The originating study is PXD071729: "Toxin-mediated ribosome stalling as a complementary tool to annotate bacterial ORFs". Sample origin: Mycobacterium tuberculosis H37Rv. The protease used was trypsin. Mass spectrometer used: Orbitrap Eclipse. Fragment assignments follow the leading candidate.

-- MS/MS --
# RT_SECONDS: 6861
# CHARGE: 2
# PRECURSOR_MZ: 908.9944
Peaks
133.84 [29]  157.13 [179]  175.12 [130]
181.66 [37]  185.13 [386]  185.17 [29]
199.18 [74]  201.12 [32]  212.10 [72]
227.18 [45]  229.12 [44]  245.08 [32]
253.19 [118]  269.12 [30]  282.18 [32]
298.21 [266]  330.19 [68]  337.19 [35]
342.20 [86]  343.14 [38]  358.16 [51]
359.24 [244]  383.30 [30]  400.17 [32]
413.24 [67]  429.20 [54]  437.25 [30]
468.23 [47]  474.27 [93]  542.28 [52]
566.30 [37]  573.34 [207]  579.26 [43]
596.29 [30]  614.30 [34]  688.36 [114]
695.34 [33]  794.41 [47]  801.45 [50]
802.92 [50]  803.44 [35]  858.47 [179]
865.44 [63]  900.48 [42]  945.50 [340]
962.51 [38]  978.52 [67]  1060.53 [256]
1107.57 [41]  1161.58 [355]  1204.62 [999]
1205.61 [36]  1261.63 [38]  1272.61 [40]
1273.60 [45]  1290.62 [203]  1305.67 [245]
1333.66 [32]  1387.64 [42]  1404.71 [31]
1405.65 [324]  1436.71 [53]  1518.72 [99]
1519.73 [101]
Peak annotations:
mz,ion
1205.61,y11
1333.66,y12
1404.71,y13
802.92,y15++
201.12,y2-NH3
794.41,y15-NH3++
282.18,b3-H2O
185.17,a2
900.48,p-NH3++
Shortlist:
#1 VLSLAQDTADRLTNTAK (moderate)
Observed mass: 1815.974 Da
Looks chimeric with: IAILDETDSGLDVDALR [z=2] - y1 175.12, b2 185.13, b3 298.21, y3 359.24, y4 474.27, y5 573.34, y6 688.36, y7 801.45, y8 858.47, y9 945.50, y10 1060.53, y11 1161.58, y12 1290.62, y13 1405.65, y14 1518.72